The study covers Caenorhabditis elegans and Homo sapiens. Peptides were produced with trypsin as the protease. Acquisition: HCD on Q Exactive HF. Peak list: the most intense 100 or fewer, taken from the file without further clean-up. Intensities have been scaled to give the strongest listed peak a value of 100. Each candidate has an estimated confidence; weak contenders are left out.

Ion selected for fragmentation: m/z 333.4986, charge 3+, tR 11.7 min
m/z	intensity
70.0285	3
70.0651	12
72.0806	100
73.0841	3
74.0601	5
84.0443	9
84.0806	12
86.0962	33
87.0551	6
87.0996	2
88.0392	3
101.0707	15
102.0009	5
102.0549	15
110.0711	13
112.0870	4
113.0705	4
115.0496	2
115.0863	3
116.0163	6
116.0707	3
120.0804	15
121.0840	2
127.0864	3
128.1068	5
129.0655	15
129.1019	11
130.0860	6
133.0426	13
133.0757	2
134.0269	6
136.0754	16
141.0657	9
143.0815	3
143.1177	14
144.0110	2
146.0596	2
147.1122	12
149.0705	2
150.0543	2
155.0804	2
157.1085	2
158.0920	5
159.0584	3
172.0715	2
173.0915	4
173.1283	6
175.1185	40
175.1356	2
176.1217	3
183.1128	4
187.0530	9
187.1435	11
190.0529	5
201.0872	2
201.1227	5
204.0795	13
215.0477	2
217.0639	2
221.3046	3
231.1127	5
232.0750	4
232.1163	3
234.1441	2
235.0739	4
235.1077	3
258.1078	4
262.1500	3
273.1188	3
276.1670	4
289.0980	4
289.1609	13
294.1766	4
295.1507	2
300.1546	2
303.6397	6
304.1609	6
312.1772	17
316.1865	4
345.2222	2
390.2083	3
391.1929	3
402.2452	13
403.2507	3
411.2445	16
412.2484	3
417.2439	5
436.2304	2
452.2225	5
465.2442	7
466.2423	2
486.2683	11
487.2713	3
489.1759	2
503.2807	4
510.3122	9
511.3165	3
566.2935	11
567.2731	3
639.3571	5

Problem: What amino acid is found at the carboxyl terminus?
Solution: That is arginine (R).

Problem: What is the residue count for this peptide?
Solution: The peptide has 9 residues.

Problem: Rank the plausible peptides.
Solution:
1. C[+57.0215]AGAEVVHR, 99%

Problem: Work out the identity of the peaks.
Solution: 72.0806 immonium V, 175.1185 y1, 312.1772 y2, 411.2445 y3, 102.0549 immonium E, 110.0711 immonium H, 133.0426 a1, 204.0795 a2, 84.0443 immonium E-H2O, 510.3122 y4, 465.2442 internal EVVH, 639.3571 y5, 158.0920 y1-NH3, 258.1078 internal GAE, 112.0870 immonium R-NH3, 289.0980 b3, 232.0750 b2, 73.0841 immonium V M+1, 412.2484 y3 M+1, 176.1217 y1 M+1, 511.3165 y4 M+1, 295.1507 y2-NH3, 489.1759 b5, 157.1085 y1-H2O, 300.1546 internal AEV

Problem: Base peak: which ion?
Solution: m/z 72.0806 is labelled immonium V, which refers to the immonium ion of valine.

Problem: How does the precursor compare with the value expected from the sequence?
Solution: We calculate m/z 333.4994, so the error is -2.4 ppm.